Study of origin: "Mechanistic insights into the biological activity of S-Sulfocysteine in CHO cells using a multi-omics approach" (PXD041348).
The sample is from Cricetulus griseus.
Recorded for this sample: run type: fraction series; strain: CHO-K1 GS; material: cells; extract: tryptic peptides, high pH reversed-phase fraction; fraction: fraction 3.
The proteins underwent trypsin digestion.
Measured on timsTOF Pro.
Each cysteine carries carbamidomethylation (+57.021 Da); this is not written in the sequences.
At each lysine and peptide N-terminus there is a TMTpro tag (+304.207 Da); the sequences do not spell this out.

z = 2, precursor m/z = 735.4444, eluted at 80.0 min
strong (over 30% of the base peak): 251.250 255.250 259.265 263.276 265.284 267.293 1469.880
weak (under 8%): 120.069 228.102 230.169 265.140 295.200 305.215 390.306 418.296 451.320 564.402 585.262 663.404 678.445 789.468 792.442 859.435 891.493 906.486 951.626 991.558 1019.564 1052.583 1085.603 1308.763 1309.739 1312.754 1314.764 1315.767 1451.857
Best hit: IGSTENIK
Estimated confidence: probable, 90%
Monoisotopic mass: 1468.8746 Da | Explained intensity: 26% | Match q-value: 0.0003
Matched peaks: y1 = 451.320 | y2 = 564.402 | y3 = 678.445 | y7 = 1052.583 | b1 = 418.296 | b4 = 663.404 | b5 = 792.442 | b6 = 906.486 | b7 = 1019.564 | y4-H2O = 789.468 | y5-NH3 = 891.493 | a1 = 390.306 | p = 1469.880 | intact tag = 305.215